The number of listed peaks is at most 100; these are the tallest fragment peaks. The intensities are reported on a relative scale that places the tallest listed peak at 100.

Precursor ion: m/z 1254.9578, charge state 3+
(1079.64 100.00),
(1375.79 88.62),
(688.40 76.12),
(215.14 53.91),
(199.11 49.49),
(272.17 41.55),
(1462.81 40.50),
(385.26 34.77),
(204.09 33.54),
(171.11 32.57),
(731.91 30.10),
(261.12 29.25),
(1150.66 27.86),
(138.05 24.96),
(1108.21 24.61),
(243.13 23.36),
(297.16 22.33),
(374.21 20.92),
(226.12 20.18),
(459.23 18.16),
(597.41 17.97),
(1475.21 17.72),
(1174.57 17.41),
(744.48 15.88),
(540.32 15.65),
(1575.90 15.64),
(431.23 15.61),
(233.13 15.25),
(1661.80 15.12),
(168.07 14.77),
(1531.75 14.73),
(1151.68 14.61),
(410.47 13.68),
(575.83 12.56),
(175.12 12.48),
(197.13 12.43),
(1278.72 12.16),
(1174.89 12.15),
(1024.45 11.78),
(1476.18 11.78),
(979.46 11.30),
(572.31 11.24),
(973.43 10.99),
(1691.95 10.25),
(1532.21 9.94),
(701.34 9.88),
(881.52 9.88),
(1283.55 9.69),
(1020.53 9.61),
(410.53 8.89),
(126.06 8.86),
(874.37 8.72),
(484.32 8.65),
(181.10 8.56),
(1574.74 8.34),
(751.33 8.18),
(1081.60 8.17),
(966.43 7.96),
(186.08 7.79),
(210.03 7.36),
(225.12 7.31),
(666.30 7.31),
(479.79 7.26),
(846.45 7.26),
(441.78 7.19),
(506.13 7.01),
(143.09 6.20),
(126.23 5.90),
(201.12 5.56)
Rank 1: EIPTPYIYEDDKC[Carbamidomethyl]VAFMDISPQAPTHFLVIPR
Confidence in the match: almost certain
Competing matches: none close
Modifications: carbamidomethylation on C13 | Elemental formula: C173H260N40O50S2 | Theoretical neutral mass: 3761.8473 Da | Error: +1.1 ppm | Intensity explained: 72% | Bond coverage: 18 of 31 | Neutral mass: 3761.852 Da
Annotation: 175.12 y1+, 272.17 y2+, 385.26 y3+, 484.32 y4+, 597.41 y5+, 744.48 y6+, 881.52 y7+, 1079.64 y9+, 540.32 y9++, 1150.66 y10+, 575.83 y10++, 1278.72 y11+, 1375.79 y12+, 688.40 y12++, 1462.81 y13+, 731.91 y13++, 1575.90 y14+, 1020.53 y18++, 1475.21 y25++, 1531.75 y26++, 1661.80 y28++, 243.13 b2+, 701.34 b6+, 225.12 b2-H2O+, 1574.74 b27-H2O++, 215.14 a2+, 171.11 int(VA), 181.10 int(PT-H2O), 199.11 int(PT), 201.12 int(IS), 226.12 int(PQ), 233.13 int(PY-CO), 261.12 int(PY), 297.16 int(PQA), 374.21 int(PYI), 459.23 int(PTPY), 572.31 int(PTPYI)

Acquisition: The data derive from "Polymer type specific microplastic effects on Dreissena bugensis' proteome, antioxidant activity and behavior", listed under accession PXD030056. The sample comes from Dreissena rostriformis bugensis. The sample: material: digestive gland. Proteins were digested with trypsin. Data were collected on Q Exactive HF-X.